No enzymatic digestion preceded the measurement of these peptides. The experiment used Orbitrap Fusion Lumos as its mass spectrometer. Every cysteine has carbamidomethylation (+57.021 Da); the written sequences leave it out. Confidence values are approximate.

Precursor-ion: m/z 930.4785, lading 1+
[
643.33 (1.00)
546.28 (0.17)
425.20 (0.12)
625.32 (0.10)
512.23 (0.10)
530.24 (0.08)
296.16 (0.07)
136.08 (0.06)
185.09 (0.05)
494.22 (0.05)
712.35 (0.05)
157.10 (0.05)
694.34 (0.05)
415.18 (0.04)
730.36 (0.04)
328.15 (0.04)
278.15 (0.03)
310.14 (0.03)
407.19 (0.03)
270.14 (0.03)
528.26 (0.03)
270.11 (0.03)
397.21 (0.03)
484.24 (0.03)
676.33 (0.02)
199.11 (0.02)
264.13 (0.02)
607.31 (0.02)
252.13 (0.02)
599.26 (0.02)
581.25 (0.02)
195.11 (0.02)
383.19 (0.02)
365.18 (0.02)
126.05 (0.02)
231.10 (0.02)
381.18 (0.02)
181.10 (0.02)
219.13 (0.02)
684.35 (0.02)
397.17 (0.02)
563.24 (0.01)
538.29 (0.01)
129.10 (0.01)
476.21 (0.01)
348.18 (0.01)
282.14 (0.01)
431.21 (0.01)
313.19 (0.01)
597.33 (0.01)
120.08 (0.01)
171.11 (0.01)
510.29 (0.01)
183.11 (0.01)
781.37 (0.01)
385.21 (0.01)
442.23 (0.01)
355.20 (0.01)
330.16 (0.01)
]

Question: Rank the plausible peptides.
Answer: LSSPPTESL
Match confidence: high, 99%
Alternatives: n/a

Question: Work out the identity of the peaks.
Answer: int. SP-CO (157.10) | int. PT-CO (171.11) | int. PT-H2O (181.10) | int. SP (185.09) | int. PP (195.11) | int. PT (199.11) | y2 (219.13) | int. TE (231.10) | int. SPP-H2O (264.13) | int. PPT-H2O (278.15) | int. SPP (282.14) | int. PPT (296.16) | int. PTE-H2O (310.14) | int. PTE (328.15) | y3-H2O (330.16) | y3 (348.18) | int. SPPT (383.19) | b4 (385.21) | int. PTES (415.18) | int. PPTE (425.20) | y4-H2O (431.21) | int. PPTES (512.23) | y5-H2O (528.26) | y5 (546.28) | y6-H2O (625.32) | y6 (643.33) | a7 (684.35) | b7-H2O (694.34) | b7 (712.35) | y7 (730.36) | b8-H2O (781.37)

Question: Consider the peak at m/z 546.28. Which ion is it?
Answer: The signal at m/z 546.28 is annotated y5: the last 5 residues (PTESL), charge 1+.

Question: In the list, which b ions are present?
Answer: b4 and b7.

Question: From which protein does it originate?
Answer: Protein transport protein Sec16A (SEC16A, O15027, Homo sapiens), residues 815 to 823.

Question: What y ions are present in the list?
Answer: y2, y3, y5, y6 and y7.